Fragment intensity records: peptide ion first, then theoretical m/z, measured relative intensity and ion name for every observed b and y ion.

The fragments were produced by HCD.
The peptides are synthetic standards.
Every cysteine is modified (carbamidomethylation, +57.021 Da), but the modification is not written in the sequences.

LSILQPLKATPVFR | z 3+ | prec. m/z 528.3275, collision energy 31
    175.119:7 = y1
    201.123:27 = b2
    259.658:4 = y4^2
    314.207:10 = b3
    322.187:2 = y2
    409.748:6 = y7^2
    421.256:2 = y3
    427.292:2 = b4
    466.290:3 = y8^2
    514.816:55 = y9^2
    518.309:26 = y4
    555.350:1 = b5
    578.846:8 = y10^2
    619.356:10 = y5
    635.388:35 = y11^2
    690.393:20 = y6
    691.930:57 = y12^2
    735.446:100 = y13^2
    818.488:9 = y7
    931.572:3 = y8
    1028.625:38 = y9
    1156.684:2 = y10

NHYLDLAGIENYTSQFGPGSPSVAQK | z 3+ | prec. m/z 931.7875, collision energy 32
    147.113:12 = y1
    252.109:37 = b2
    275.171:11 = y2
    346.208:33 = y3
    414.206:6 = b7^2
    415.172:25 = b3
    435.738:21 = y9^2
    442.717:5 = b8^2
    445.277:10 = y4
    464.248:3 = y10^2
    499.259:7 = b9^2
    528.257:13 = b4
    532.309:4 = y5
    537.783:2 = y11^2
    563.780:5 = b10^2
    620.801:4 = b11^2
    629.362:78 = y6
    643.283:22 = b5
    702.333:18 = b12^2
    716.394:15 = y7
    752.857:5 = b13^2
    756.367:28 = b6
    773.415:13 = y8
    827.405:33 = b7
    870.468:64 = y9
    884.426:48 = b8
    927.489:100 = y10
    933.936:2 = b16^2
    997.510:31 = b9
    1074.558:38 = y11
    1126.553:20 = b10
    1202.616:5 = y12
    1224.577:2 = b23^2
    1240.596:17 = b11
    1271.627:4 = y24^2
    1289.648:13 = y13
    1390.696:8 = y14
    1403.659:9 = b12
    1504.707:3 = b13
    1719.797:2 = b15
    1866.866:1 = b16
    1923.887:1 = b17

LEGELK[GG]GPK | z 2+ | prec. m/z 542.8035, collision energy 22
    147.113:1 = y1
    243.134:38 = b2
    244.166:2 = y2
    300.155:4 = b3
    301.187:11 = y3
    421.740:12 = y7^2
    429.198:5 = b4
    486.261:12 = y8^2
    542.282:100 = b5
    656.409:9 = y5
    784.420:10 = b6
    785.452:6 = y6
    841.441:2 = b7
    842.473:72 = y7
    971.516:10 = y8